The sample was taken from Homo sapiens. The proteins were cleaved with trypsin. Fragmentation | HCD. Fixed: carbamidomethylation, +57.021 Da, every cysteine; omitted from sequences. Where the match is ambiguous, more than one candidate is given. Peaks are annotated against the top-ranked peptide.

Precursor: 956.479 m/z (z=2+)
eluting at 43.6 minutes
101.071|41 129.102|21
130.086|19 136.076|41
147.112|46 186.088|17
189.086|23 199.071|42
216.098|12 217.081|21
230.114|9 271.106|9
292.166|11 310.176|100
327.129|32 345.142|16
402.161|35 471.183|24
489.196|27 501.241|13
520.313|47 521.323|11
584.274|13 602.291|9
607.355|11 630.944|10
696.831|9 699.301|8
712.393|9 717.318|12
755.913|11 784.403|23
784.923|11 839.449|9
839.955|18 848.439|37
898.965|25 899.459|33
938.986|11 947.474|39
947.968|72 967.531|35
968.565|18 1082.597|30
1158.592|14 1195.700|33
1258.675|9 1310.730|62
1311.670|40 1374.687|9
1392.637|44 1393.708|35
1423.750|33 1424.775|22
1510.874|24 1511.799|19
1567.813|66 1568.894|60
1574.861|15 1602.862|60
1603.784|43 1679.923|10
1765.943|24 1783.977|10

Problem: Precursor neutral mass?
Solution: Neutral mass = 2 × (m/z − 1.00728) = 1910.943 Da.

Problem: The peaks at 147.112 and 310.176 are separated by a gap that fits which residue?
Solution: The residue matching the gap of 163.064 is tyrosine (Y), residue mass 163.063.

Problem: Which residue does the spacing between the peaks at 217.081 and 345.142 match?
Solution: Taking the difference yields 128.061, in agreement with glutamine (Q), residue mass 128.059.

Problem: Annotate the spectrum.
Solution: 147.11 is y1 +K, 310.18 is y2 +Y, 520.31 is y4 +PL, 607.36 is y5 +S, 967.53 is y8 +GRF, 1423.75 is y12, 712.39 is y12 2+, 755.91 is y13 2+ +S, 1567.81 is y14 +G, 784.40 is y14 2+, 848.44 is y15 2+ +Q, 898.97 is y16 2+ +T, 217.08 is b2 +DT, 345.14 is b3 +Q, 402.16 is b4 +G, 489.20 is b5 +S, 717.32 is b7 +LD, 1392.64 is b13, 696.83 is b13 2+, 129.10 is y1-H2O, 130.09 is y1-NH3, 292.17 is y2-H2O, 839.45 is y15-H2O 2+, 199.07 is b2-H2O, 327.13 is b3-H2O, 471.18 is b5-H2O, 584.27 is b6-H2O, 699.30 is b7-H2O, 189.09 is a2, 947.47 is precursor-H2O 2+, 947.97 is precursor-NH3 2+, 186.09 is internal QG, 230.11 is internal TQ, 101.07 is imm Q, 136.08 is imm Y, 839.96 is y15-H2O 2+ isotope, 899.46 is y16 2+ isotope

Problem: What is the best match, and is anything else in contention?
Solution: DTQGSLDLDGRFSPLYK
Estimated probability: 99%

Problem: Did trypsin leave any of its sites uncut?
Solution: The peptide has 1, after R11.

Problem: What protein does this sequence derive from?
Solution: Dedicator of cytokinesis protein 11 (DOCK11, Q5JSL3), residues 537 to 553.

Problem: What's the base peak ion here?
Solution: m/z 310.176: y2, the last 2 residues (YK), charge 1+.

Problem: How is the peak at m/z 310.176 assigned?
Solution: Ion: y2. m/z: 310.176. Corresponds to the last 2 residues (YK), charge 1+.